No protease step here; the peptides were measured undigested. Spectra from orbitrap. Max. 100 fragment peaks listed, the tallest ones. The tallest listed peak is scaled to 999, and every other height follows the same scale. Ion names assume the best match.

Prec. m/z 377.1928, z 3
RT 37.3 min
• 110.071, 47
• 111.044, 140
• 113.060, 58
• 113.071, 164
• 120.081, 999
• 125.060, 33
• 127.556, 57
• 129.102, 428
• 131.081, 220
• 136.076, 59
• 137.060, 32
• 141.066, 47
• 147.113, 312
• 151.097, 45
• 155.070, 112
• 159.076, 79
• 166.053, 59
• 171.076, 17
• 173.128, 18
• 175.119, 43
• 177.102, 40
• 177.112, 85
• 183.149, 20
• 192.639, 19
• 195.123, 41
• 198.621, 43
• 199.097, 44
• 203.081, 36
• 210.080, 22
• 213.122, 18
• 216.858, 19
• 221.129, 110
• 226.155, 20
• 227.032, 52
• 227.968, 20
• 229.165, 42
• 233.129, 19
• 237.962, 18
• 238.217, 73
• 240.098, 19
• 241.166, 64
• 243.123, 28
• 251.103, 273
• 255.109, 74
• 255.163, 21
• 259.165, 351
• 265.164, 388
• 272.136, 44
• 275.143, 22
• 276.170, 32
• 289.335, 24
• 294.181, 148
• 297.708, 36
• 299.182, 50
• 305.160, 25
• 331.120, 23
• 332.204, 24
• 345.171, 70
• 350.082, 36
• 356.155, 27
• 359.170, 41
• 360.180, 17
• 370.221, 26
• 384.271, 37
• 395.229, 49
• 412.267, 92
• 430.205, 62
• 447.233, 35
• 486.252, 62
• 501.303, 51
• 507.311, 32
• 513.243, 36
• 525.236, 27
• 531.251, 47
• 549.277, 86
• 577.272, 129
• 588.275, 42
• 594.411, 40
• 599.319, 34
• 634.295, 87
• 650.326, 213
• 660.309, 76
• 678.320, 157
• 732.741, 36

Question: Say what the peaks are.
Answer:
ion	m/z
immonium F	120.081
y1-H2O	129.102
y1	147.113
a2	131.081
y2	294.181
b2	159.076
y8^2	486.252
b4	430.205
y3	395.229
b2-H2O	141.066
b5	531.251
b6	588.275
b7-H2O^2	359.170
b5-H2O	513.243
y5	599.319
y2-H2O	276.170

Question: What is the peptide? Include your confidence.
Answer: GTDRTGFTFK
Reliability: 0.99

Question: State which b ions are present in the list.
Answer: b2, b4, b5 and b6.

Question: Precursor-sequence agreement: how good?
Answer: By calculation the m/z is 377.1927, which means an error of +0.2 ppm.